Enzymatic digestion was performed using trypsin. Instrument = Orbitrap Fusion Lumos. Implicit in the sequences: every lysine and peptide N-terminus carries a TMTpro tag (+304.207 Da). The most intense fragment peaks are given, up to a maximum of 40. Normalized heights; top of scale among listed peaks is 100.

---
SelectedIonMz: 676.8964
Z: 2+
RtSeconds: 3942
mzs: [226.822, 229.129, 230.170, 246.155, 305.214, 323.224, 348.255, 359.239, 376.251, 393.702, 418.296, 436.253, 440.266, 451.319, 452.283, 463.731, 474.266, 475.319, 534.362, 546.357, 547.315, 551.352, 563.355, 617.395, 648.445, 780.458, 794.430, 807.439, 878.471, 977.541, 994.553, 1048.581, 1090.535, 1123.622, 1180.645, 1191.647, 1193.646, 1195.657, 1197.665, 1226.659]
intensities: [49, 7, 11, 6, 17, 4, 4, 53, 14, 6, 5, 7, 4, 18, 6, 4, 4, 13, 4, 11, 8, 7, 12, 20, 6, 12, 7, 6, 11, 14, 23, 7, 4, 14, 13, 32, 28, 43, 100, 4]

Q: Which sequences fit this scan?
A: AVAAYVDIAR [99%]

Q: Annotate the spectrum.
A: y2-NH3 229.129; y2 246.155; cleaved tag 305.214; a1 348.255; y3 359.239; b1 376.251; y4 474.266; b2 475.319; b3 546.357; b4 617.395; b5 780.458; y7 807.439; y8 878.471; y9 977.541; b7 994.553

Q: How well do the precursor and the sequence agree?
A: The error is -0.1 ppm, given a calculated m/z of 676.8965.